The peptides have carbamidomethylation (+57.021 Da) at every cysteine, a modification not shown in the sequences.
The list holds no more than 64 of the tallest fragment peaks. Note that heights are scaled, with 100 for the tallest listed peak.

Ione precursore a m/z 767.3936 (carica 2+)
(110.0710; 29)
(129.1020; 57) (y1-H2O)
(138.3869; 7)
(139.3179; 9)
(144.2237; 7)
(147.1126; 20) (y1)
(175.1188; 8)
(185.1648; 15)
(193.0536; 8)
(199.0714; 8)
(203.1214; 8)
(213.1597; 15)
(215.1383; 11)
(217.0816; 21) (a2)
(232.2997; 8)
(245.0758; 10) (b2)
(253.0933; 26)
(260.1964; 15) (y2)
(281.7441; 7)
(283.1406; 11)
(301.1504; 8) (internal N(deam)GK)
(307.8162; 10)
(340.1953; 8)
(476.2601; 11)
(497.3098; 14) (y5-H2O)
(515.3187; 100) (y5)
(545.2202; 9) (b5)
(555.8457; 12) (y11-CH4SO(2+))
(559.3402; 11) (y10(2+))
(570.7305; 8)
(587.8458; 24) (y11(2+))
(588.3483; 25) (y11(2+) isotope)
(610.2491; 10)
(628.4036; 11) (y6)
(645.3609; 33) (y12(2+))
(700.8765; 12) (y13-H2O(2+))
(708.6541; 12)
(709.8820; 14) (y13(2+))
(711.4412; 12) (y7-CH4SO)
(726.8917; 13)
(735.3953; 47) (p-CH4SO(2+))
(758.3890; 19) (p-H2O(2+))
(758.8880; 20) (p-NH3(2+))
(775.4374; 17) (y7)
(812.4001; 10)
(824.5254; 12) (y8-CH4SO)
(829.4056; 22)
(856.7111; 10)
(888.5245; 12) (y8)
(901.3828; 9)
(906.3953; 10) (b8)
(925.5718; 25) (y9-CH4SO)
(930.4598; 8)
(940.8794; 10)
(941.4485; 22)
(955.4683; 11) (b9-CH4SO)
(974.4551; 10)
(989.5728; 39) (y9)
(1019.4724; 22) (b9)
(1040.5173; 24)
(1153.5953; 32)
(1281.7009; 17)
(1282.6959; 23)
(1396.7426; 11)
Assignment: DEN(deam)GKTIM(ox)IPGTLK, confident
Theoretical neutral mass: 1532.7756 Da | Mass error: -1.9 ppm | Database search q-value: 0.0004 | Residues the ladder does not order: P10-T12

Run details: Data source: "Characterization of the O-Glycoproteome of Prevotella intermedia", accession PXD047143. Organism(s): Prevotella intermedia ATCC 25611 = DSM 20706. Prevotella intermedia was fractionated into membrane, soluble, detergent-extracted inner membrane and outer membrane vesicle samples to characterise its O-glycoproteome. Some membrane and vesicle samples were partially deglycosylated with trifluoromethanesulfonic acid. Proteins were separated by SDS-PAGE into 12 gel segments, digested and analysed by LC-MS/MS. Recorded for this sample: strain: ATCC 25611. Proteins were subjected to digestion with trypsin. MS instrument: Orbitrap Fusion Lumos.